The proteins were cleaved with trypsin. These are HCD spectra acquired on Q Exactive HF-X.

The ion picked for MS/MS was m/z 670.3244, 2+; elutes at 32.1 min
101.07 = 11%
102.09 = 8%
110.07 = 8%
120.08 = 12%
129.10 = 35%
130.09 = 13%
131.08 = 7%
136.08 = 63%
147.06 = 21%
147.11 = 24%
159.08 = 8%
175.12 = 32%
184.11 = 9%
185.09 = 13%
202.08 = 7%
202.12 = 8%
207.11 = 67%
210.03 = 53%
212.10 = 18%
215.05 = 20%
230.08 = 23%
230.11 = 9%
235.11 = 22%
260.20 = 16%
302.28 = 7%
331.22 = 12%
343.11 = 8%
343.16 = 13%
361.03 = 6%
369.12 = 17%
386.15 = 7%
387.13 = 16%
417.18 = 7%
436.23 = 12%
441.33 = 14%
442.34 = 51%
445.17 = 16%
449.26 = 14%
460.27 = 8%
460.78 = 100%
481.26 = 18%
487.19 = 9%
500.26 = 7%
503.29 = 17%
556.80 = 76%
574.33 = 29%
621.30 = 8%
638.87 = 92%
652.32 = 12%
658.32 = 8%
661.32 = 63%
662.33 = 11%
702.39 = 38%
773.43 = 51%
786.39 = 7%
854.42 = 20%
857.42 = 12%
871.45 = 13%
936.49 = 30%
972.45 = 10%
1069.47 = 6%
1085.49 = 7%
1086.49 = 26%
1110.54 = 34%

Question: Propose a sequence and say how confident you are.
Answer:
1) QTC[+71.0371]YAQASQIR 90%

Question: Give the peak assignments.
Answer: 175.12 y1, 503.29 y4, 574.33 y5, 702.39 y6, 773.43 y7, 936.49 y8, 1110.54 y9, 230.11 b2, 212.10 b2-H2O, 386.15 b3-H2O, 387.13 b3-NH3, 101.07 a1, 202.12 a2, 661.32 precursor-H2O^2+, 136.08 Imm-Y